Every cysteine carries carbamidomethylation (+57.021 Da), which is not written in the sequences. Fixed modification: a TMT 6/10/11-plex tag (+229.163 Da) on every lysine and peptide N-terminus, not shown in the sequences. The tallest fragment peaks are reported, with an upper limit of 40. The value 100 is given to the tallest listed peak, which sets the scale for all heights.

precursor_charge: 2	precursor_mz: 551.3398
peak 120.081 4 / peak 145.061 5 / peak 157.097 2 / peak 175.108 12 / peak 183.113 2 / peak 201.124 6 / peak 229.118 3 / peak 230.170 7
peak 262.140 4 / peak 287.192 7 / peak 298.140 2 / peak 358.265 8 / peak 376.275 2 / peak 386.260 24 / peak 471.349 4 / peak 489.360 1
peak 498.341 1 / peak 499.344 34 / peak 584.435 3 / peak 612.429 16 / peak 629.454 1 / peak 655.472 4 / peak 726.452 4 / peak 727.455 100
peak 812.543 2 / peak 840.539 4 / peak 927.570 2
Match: GVLLDISGV, 99%
Formula: C47[13C]4H89N10[15N]O15; Calculated monoisotopic mass: 1100.6644 Da; Error: +0.6 ppm; Cleavages seen: 7 of 8; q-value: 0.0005; Organism: Homo sapiens; Cleavage: one end was not made by the enzyme; Residues whose order the peaks leave open: G8-V9
Peaks accounted for: 175.108 (y2); 262.140 (y3); 287.192 (b1); 386.260 (b2); 499.344 (b3); 612.429 (b4); 727.455 (b5); 840.539 (b6); 927.570 (b7); 157.097 (y2-H2O); 358.265 (a2); 471.349 (a3); 584.435 (a4); 812.543 (a6); 145.061 (int. SG); 183.113 (int. IS-H2O); 201.124 (int. IS); 229.118 (int. LD); 230.170 (tag ion)

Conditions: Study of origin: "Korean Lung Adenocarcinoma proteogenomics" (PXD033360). The sample is from Homo sapiens. The sample: material: lung tissue; clinical group: never-smoker lung adenocarcinoma without EGFR or ALK alteration; extract: tryptic peptides, high-pH reversed-phase fraction, global proteome; fraction: 8. Peptides were produced with trypsin as the protease. Instrument = Q Exactive; fragmentation = HCD.